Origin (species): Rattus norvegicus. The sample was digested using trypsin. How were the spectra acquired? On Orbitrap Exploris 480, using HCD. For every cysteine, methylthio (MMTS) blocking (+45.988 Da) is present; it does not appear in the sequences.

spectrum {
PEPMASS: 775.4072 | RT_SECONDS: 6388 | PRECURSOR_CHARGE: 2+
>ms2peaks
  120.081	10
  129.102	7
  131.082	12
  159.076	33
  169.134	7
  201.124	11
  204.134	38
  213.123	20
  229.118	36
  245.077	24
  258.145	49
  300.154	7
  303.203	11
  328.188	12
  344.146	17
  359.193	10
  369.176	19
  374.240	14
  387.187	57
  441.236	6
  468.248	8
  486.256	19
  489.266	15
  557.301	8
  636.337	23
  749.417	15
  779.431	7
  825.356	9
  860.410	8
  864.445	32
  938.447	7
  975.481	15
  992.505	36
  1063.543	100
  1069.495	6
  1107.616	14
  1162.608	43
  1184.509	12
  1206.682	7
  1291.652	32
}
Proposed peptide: SAVEVAQDIFDAVGK at M+1
Posterior probability: 90%
Alternatives: none
Intensity explained: 81% | Neutral mass: 1548.800 Da (M+1 peak)
Fragment annotation: immonium F 120.081, y1-18 129.102, a2 131.082, b2 159.076, VE-28 internal 201.124, y2 204.134, VE internal 229.118, b3 258.145, AVE internal 300.154, y3 303.203, VEV internal 328.188, a4 359.193, b4-18 369.176, y4 374.240, b4 387.187, b5-18 468.248, b5 486.256, y5 489.266, y6 636.337, y7 749.417, y8 864.445, y9-17 975.481, y9 992.505, y10 1063.543, y11 1162.608, y12 1291.652